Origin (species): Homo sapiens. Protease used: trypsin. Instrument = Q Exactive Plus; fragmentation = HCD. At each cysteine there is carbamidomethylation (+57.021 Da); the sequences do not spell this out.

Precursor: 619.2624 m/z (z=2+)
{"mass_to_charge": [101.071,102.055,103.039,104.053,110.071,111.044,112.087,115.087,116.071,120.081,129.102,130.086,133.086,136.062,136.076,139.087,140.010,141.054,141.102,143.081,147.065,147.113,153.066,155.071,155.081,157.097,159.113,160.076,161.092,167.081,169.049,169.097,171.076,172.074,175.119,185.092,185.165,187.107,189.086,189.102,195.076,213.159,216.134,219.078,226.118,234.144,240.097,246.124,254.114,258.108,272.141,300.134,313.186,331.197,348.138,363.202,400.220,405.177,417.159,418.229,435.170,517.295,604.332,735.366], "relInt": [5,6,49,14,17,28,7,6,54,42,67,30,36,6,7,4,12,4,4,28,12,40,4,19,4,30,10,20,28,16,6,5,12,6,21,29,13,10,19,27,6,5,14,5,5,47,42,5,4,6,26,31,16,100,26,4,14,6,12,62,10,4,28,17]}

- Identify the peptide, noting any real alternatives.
  STS[Phospho]FMSVSPSK (0.85) / ST[Phospho]SFMSVSPSK (0.10) / S[Phospho]TSFMSVSPSK (0.05)
Too few site-determining ions to place the modification firmly.

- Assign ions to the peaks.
  y1 147.113, y2 234.144, y3 331.197, y4 418.229, y5 517.295, y6 604.332, y7 735.366, b2 189.086, y1-18 129.102, y1-17 130.086, y2-18 216.134, y3-18 313.186, y4-18 400.220, b2-18 171.076, b3-98 258.108, b4-98 405.177, a2 161.092, immonium M 104.053, immonium F 120.081

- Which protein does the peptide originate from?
  DEP domain-containing mTOR-interacting protein (DEPTOR, Q8TB45), residues 258 to 268.